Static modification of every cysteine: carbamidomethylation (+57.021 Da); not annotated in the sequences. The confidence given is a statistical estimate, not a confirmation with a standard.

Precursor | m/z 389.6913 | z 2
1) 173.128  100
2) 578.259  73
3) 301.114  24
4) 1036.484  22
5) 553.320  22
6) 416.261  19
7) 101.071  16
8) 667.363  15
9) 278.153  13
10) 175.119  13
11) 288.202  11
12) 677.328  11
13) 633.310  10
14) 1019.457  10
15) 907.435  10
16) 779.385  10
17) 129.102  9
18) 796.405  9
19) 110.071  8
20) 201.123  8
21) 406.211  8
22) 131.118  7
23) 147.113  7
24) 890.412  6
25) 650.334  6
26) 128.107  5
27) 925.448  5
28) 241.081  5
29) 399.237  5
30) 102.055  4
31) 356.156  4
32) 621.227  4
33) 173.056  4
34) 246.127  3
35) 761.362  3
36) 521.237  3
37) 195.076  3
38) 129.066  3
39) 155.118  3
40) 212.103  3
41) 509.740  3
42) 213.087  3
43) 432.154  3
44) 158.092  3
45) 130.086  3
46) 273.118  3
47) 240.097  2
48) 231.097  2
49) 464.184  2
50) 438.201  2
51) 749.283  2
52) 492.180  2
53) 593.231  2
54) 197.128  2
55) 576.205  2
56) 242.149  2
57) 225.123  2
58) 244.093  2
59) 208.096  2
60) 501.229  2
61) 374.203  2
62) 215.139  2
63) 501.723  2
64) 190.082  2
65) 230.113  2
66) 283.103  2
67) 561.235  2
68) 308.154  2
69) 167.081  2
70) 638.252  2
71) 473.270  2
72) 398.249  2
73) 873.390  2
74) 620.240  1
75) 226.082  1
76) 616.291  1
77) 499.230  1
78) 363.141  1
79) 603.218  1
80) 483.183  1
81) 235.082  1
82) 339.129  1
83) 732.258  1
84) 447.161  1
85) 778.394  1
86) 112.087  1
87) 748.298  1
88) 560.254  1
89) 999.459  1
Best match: TVGDQMK
Est. probability: 0.99
Modifications: none | Chemical formula: C31H55N9O12S | Calculated mass: 777.3691 Da | Explained intensity: 48% | Bond coverage: 6 of 6 | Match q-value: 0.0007
Annotated peaks:
mz,ion
101.07,imm(Q)
129.10,y1-H2O
130.09,y1-NH3
147.11,y1
173.13,a2
201.12,b2
278.15,y2
301.11,internal-GDQ
406.21,y3
432.15,internal-GDQM
501.23,b5
521.24,y4
560.25,y5-H2O
561.24,y5-NH3
578.26,y5
677.33,y6

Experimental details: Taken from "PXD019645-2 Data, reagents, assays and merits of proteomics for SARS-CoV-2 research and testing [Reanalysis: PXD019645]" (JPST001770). Digestion enzyme: trypsin. MS instrument: Orbitrap Fusion Lumos.